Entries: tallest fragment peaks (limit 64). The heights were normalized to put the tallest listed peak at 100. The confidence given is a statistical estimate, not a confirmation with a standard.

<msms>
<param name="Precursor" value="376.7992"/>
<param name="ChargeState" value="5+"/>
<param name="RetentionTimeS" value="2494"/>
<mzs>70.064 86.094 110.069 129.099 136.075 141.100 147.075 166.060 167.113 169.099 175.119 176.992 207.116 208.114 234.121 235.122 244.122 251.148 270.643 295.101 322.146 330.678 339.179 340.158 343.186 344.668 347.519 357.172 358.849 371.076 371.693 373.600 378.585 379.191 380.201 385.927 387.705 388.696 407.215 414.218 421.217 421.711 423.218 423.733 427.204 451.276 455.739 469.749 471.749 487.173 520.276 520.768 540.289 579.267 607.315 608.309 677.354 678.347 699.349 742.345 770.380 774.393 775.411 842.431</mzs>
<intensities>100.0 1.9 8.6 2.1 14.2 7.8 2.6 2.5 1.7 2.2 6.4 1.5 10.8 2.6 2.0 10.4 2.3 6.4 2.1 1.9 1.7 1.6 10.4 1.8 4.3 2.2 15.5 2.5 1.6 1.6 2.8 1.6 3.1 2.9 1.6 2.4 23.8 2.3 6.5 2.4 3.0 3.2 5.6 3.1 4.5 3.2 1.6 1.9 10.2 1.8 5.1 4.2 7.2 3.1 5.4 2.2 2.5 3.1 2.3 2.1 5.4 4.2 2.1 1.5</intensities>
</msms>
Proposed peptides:
* AYLHEVGAPPAPHLHDR, 99%
Modified residues: none; Formula: C85H126N26O23; Theoretical neutral mass: 1878.9489 Da; Explained intensity: 67%; Measured neutral mass: 1878.960 Da
Assigned peaks:
70.06 → immonium P
387.71 → y6^2
136.08 → immonium Y
207.12 → a2
339.18 → y5^2
235.12 → int. PH
471.75 → y8^2
110.07 → immonium H
540.29 → y4
175.12 → y1
423.22 → y7^2
770.38 → b7
520.28 → y9^2
427.20 → y3
774.39 → y6
421.22 → b8^2
379.19 → y6-17^2
677.35 → y5
414.22 → y7-18^2
169.10 → int. AP
270.64 → y4^2
234.12 → b4-18^2
86.09 → immonium L/I
469.75 → b9^2

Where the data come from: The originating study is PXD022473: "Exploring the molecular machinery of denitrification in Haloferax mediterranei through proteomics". Biological source: Haloferax mediterranei ATCC 33500. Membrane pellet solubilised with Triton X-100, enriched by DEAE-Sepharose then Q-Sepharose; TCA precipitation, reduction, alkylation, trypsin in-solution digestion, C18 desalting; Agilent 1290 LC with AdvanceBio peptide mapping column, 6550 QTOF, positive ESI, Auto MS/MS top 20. Digestion: trypsin. Spectra were acquired by CID fragmentation.